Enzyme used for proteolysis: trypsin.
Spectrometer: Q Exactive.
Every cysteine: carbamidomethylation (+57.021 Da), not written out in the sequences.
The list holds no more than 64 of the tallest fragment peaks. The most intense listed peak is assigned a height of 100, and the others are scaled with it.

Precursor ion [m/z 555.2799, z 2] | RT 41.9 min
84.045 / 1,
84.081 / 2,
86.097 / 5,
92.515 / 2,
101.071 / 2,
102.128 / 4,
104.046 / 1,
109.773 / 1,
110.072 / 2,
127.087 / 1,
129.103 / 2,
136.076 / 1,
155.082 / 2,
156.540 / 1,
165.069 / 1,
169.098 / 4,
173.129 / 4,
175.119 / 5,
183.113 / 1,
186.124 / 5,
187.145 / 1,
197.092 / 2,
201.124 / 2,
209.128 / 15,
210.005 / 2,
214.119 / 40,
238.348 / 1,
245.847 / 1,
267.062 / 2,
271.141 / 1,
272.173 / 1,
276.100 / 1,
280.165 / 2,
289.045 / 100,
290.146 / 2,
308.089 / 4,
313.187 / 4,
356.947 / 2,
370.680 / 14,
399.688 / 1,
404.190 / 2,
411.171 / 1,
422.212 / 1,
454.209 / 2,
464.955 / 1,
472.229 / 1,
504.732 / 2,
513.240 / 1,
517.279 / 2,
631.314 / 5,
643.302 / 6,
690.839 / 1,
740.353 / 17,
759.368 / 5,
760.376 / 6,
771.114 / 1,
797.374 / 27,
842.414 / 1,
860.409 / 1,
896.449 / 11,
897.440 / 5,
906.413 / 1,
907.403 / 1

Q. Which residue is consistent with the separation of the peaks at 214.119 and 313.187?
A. The step is 99.068; valine (V) has residue mass 99.068 and matches it.

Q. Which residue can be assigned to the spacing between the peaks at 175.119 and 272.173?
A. Observed 97.054, residue mass 97.053, matched to proline (P).

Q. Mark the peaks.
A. y1 +R 175.119; y2 +P 272.173; y5 +PCN 643.302; y6 +P 740.353; y6^2 370.680; y7 +G 797.374; y8 +V 896.449; b2 +VN 214.119; b3 +V 313.187; b2-NH3 197.092; a2 186.124; NVG internal 271.141

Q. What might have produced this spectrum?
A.
* VNVGPPCNPR, 99%

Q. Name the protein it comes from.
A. Putative actin-binding cytoskeleton protein filamin (A0A4D5RMD3, Ixodes scapularis), residues 465 to 474; the same sequence is also encoded elsewhere (other genes: 1).